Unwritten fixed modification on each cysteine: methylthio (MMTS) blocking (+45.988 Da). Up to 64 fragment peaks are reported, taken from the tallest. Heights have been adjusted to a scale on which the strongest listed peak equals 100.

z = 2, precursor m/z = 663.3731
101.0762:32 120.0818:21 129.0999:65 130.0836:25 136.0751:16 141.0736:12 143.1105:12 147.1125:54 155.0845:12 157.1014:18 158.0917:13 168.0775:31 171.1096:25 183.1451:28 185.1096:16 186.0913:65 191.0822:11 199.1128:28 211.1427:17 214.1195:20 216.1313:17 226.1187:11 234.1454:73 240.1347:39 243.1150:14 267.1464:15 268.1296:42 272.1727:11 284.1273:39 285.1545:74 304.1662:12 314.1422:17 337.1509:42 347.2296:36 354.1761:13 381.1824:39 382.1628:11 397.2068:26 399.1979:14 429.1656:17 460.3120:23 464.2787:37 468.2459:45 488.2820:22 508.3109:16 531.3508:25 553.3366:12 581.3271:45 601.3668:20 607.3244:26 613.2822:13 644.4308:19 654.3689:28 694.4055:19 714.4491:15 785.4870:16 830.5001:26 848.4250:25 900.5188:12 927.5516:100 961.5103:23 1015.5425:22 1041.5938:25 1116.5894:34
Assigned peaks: 147.11 (y1); 234.15 (y2); 347.23 (y3); 460.31 (y4); 531.35 (y5); 644.43 (y6); 830.50 (y8); 927.55 (y9); 464.28 (y9 2+); 1041.59 (y10); 285.15 (b3); 399.20 (b4); 216.13 (y2-H2O); 168.08 (b2-H2O); 267.15 (b3-H2O); 268.13 (b3-NH3); 848.43 (b9-H2O); 961.51 (b10-H2O); 158.09 (a2); 654.37 (precursor-H2O 2+); 214.12 (internal VN); 397.21 (internal PGEL); 468.25 (internal PGELA); 581.33 (internal PGELAI)
Possible identities: {"QGVNPGELAIISK": 0.99}
Mods: none; Chemical formula: C58H100N16O19; Calculated mass: 1324.7351 Da; Share of listed intensity explained: 48%; Bond coverage: 9 of 12; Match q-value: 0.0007; Neutral mass: 1324.732 Da; Stretches of unproven order: Q1-V3, G6-E7
Likely co-fragmented peptide: LPTDDALLNQVK (2+), giving 211.14 (b2); 488.28 (y4); 601.37 (y5); 613.28 (b6); 714.45 (y6); 785.49 (y7); 900.52 (y8); 1015.54 (y9); 1116.59 (y10)

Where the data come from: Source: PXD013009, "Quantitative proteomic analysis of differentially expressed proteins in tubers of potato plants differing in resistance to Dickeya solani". Source species: Solanum tuberosum. Sample details: material: tuber tissue. Proteolytic enzyme: trypsin. MS used: Q Exactive.